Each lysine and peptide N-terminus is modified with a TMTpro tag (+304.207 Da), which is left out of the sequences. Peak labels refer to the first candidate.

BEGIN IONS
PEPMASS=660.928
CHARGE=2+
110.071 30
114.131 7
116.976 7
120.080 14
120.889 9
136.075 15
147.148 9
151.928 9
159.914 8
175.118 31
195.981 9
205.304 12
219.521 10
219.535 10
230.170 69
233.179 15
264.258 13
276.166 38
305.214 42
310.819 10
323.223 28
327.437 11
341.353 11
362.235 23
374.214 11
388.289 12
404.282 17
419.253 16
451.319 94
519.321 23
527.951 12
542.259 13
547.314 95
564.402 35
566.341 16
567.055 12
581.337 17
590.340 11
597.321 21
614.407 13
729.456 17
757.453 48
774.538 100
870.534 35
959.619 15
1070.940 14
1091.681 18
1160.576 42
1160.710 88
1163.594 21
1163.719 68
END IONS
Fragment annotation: 451.319: y1 +K | 564.402: y2 +L | 774.538: y4 +PL | 959.619: y6 +GQ | 362.235: b1 +G | 419.253: b2 +G | 547.314: b3 +Q | 757.453: b5 +PL | 870.534: b6 +L | 519.321: a3 | 729.456: a5 | 305.214: tag ion
Plausible peptides:
1) GGQPLLK - 90%
Mods: only the fixed ones; Protein: Neprilysin (Mme, Q61391); Taxon: Mus musculus

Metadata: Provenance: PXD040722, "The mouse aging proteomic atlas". The sample is from Mus musculus. Experimental condition: strain: C57BL/6J; genotype: wild type; mixed in run: ages 6, 15, 24 and 30 months. The digest was prepared with trypsin. The spectra were recorded on Orbitrap Fusion Lumos.